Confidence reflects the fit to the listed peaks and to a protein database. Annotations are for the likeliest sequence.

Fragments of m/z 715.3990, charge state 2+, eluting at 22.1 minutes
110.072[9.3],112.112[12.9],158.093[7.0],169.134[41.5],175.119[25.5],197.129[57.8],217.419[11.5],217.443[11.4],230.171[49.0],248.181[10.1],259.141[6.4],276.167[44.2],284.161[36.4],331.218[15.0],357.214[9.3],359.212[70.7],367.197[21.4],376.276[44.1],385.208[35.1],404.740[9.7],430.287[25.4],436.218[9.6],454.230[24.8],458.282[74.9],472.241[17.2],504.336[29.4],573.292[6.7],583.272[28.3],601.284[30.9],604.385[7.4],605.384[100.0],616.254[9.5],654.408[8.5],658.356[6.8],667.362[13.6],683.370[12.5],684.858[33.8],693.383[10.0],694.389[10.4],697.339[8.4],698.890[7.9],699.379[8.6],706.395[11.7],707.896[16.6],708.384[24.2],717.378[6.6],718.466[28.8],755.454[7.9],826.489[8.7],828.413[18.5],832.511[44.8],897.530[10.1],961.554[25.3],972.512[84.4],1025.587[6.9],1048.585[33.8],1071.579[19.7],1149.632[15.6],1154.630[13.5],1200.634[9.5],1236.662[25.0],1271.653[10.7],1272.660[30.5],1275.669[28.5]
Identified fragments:
158.093	y1-NH3
175.119	y1
230.171	tag ion
259.141	y2-NH3
276.167	y2
331.218	a1
359.212	b1
430.287	a2
458.282	b2
654.408	b4
706.395	prec-H2O++
755.454	b5
826.489	b6
897.530	b7
972.512	y9
1025.587	b8
1071.579	y10
1154.630	b9
Ranked matches:
#1 [TMT6plex]-EVPVTAAQETR (0.99)
Mods: a TMT 6/10/11-plex tag on the N-terminus
Formula: C58[13C]4H105N16[15N]O21
Calculated monoisotopic mass: 1428.7775 Da
Error: +4.1 ppm
Matched intensity: 33%
Bond coverage: 9 of 10
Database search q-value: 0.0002
Residues whose order the peaks leave open: P3-V4

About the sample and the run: Species of origin: Rattus norvegicus. Sample conditions: material: adenohypophysis; multiplexed conditions: negative control and GnRH (gonadorelin) treated. Peptides were produced with trypsin as the protease. Acquired on Q Exactive HF with HCD.